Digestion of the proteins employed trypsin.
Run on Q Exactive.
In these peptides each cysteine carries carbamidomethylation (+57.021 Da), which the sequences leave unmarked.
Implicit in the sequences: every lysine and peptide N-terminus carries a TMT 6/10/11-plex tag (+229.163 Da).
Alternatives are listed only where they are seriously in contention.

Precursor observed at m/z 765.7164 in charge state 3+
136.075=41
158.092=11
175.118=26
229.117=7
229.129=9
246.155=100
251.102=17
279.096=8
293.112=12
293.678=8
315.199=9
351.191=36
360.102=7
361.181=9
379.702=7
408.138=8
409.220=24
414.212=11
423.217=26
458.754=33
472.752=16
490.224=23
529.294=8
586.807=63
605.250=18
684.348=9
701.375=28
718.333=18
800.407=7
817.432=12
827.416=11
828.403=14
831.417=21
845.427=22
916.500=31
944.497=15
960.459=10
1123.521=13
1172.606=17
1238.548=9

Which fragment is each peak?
{"y1": 175.118, "y2": 246.155, "y3": 361.181, "y4": 490.224, "y5": 605.250, "y6": 718.333, "y7": 831.417, "y8": 960.459, "y9": 1123.521, "y10": 1238.548, "b3++": 293.678, "b4": 701.375, "b4++": 351.191, "b5++": 379.702, "b6": 845.427, "b6++": 423.217, "b7": 944.497, "b7++": 472.752, "b8++": 529.294, "b9": 1172.606, "b9++": 586.807, "y1-NH3": 158.092, "y2-NH3": 229.129, "b4-NH3": 684.348, "b6-H2O": 827.416, "b6-NH3": 828.403, "b6-H2O++": 414.212, "a6": 817.432, "a7": 916.500, "internal ID": 229.117, "internal DY-CO": 251.102, "internal DY": 279.096, "internal YE": 293.112, "internal DQ(deam)D": 360.102, "internal DYE": 408.138, "immonium Y": 136.075}

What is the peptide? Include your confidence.
RAEDGSVIDYELIDQ(deam)DAR
Estimated probability: 99%
Not ruled out: none

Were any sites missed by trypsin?
n = 1; after R1.

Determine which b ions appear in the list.
b3, b4, b5, b6, b7, b8 and b9.

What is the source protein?
Annexin A2 (ANXA2, P07355), residues 179 to 196.